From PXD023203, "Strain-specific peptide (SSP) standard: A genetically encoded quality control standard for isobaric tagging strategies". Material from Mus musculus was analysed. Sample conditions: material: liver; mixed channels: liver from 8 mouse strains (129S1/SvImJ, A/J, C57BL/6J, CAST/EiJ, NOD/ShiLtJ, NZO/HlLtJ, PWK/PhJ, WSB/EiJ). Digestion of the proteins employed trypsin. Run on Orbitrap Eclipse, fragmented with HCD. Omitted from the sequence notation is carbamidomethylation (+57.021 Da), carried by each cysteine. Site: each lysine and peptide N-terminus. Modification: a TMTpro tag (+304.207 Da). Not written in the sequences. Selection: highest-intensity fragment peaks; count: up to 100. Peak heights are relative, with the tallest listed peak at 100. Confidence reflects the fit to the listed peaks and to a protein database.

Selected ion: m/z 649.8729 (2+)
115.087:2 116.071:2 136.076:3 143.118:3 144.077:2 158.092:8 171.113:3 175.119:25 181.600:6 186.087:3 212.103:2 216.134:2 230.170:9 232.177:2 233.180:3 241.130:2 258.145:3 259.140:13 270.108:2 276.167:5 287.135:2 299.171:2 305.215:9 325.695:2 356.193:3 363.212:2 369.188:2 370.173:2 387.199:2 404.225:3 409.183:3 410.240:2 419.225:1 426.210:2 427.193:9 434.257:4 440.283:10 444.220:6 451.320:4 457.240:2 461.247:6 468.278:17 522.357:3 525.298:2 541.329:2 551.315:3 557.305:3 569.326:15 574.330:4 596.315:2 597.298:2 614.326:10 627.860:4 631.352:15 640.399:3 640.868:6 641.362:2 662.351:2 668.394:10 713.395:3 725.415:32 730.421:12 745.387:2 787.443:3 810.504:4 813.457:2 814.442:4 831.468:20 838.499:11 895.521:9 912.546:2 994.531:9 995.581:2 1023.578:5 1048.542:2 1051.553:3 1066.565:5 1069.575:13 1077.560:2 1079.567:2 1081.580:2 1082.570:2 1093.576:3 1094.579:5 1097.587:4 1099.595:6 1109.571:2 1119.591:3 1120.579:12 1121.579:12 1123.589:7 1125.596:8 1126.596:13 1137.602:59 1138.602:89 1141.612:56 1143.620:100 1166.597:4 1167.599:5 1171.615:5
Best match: YTVGLGQTR, near certain
Error: -0.2 ppm; Bonds covered: 8 of 8; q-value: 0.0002; From protein: Hydroxymethylglutaryl-CoA synthase, mitochondrial (Hmgcs2, P54869); Precursor neutral mass: 1297.731 Da
Labelled peaks:
| m/z | ion |
|---|---|
| 725.415 | b4 |
| 175.119 | y1 |
| 831.468 | y8 |
| 468.278 | b1 |
| 631.352 | y6 |
| 569.326 | b2 |
| 259.140 | y2-NH3 |
| 730.421 | y7 |
| 838.499 | b5 |
| 440.283 | a1 |
| 668.394 | b3 |
| 614.326 | y6-NH3 |
| 305.215 | whole tag |
| 895.521 | b6 |
| 158.092 | y1-NH3 |
| 461.247 | y4 |
| 444.220 | y4-NH3 |
| 640.868 | p-H2O 2+ |
| 276.167 | y2 |
| 1023.578 | b7 |
| 810.504 | a5 |
| 574.330 | y5 |
| 814.442 | y8-NH3 |
| 258.145 | internal-TVG |
| 640.399 | a3 |
| 356.193 | internal-GLGQ |
| 136.076 | immonium Y |
| 551.315 | b2-H2O |
| 713.395 | y7-NH3 |
| 557.305 | y5-NH3 |
| 404.225 | y3 |
| 287.135 | internal-GQT |
| 387.199 | y3-NH3 |
| 299.171 | internal-LGQ |
| 995.581 | a7 |
| 813.457 | y8-H2O |
| 641.362 | p-NH3 2+ |
| 541.329 | a2 |